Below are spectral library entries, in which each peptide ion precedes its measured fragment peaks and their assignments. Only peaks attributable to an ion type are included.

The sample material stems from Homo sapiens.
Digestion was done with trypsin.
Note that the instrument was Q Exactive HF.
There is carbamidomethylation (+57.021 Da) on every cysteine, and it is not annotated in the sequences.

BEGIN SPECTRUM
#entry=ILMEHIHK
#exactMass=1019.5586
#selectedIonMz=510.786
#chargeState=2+
m/z	intensidade	atribuição
147.11	2415	y1
199.18	10000	a2
227.17	3582	b2
249.10	461	EH-H2O internal
251.15	2336	HI internal
266.16	3257	y2-H2O
267.11	1135	EH internal
284.17	4961	y2
380.19	482	EHI internal
397.25	1479	y3
398.15	5342	MEH internal
534.32	2289	y4
596.32	1191	a5
624.31	2524	b5
645.35	654	y5-H2O
663.36	2478	y5
794.40	5991	y6
907.48	2927	y7
END SPECTRUM
Certainty: 99%

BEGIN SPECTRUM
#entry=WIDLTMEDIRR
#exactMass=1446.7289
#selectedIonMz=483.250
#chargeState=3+
m/z	intensidade	atribuição
159.09	10000	imm(W)
175.12	6650	y1
201.12	4852	ID-CO internal
222.66	2842	y3++
229.12	2735	ID internal
272.18	5689	a2
312.15	622	DLT-H2O internal
330.17	1004	DLT internal
427.28	735	y3-NH3
444.30	1068	y3
460.73	903	y7++
517.28	1001	y8++
574.79	4218	y9++
671.34	1083	y5-NH3
802.39	1227	y6-NH3
END SPECTRUM
Certainty: 99%

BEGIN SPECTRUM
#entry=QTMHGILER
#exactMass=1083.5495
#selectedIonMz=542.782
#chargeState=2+
m/z	intensidade	atribuição
158.09	1032	y1-NH3
175.12	5459	y1
212.10	3064	b2-H2O
213.09	1025	b2-NH3
230.11	547	b2
362.71	2147	y6++
417.24	1487	y3
530.34	677	y4
533.78	1971	parent-H2O++
538.21	786	b5-NH3
587.35	10000	y5
651.30	518	b6-NH3
724.41	6079	y6
855.45	3694	y7
956.49	550	y8
END SPECTRUM
Certainty: 99%

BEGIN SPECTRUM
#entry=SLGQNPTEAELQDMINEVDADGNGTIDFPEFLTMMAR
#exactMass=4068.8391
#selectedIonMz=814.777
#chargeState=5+
m/z	intensidade	atribuição
173.13	2140	a2
175.12	1578	y1
199.11	991	PT internal
201.12	1450	b2
227.10	2603	PE internal
244.09	3213	QD internal
246.16	1038	y2
343.16	872	NEV internal
357.18	2356	LQD internal
374.17	1437	FPE internal
377.20	2169	y3
483.22	1005	b5-NH3
500.25	2566	b5
508.24	3142	y4
528.23	1031	PTEAE internal
548.27	1019	y9++
609.29	7866	y5
722.37	3240	y6
810.35	1007	b8-NH3
827.39	1980	b8
869.44	3855	y7
898.42	1359	b9
998.48	2313	y8
1010.44	883	b10-NH3
1027.47	2747	b10
1077.51	864	y9-H2O
1095.53	10000	y9
1140.54	1283	b11
1242.60	2507	y10
1357.64	3401	y11
1383.64	1534	b13
1470.70	897	y12
END SPECTRUM
Certainty: 99%